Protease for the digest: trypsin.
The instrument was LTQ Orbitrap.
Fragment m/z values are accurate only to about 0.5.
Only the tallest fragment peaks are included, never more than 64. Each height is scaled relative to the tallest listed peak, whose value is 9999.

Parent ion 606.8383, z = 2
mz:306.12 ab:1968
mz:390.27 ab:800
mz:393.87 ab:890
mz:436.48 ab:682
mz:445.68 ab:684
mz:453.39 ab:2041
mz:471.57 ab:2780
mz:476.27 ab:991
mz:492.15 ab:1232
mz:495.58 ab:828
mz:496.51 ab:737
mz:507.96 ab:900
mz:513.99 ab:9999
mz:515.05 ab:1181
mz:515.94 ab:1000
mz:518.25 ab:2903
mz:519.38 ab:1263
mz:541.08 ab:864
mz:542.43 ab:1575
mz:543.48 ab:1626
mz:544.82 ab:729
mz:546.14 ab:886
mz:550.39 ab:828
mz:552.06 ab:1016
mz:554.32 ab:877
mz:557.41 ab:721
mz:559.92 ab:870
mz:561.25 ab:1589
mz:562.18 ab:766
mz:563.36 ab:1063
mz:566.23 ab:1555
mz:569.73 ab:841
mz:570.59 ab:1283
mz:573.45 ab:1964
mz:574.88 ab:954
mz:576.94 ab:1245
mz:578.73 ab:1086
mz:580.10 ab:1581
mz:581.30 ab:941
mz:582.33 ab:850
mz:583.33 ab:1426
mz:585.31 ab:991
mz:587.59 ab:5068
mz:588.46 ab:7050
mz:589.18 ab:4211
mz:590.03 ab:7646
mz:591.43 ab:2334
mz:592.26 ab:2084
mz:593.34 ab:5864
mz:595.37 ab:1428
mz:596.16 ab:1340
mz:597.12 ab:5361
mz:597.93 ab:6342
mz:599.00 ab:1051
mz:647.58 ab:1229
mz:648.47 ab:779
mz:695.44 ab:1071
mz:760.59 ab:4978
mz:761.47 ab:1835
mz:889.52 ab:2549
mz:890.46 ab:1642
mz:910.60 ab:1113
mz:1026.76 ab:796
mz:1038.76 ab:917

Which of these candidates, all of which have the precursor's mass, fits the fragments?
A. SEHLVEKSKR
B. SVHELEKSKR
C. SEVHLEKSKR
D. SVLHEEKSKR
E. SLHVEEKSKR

B
Matched b and y fragment ions: 9 for A, 15 for B, 11 for C, 11 for D and 9 for E.

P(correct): 99%
Assigned peaks:
306.12,b(3)-H2O+
390.27,y(3)+
436.48,y(7)-H2O++
445.68,y(7)++
453.39,b(4)+
513.99,y(8)++
518.25,y(4)+
519.38,y(4)+ isotope
563.36,y(9)++
566.23,b(5)+
597.93,precursor-H2O++
647.58,y(5)+
695.44,b(6)+
760.59,y(6)+
761.47,y(6)+ isotope
889.52,y(7)+
890.46,y(7)+ isotope
910.60,b(8)+
1026.76,y(8)+
1038.76,b(9)+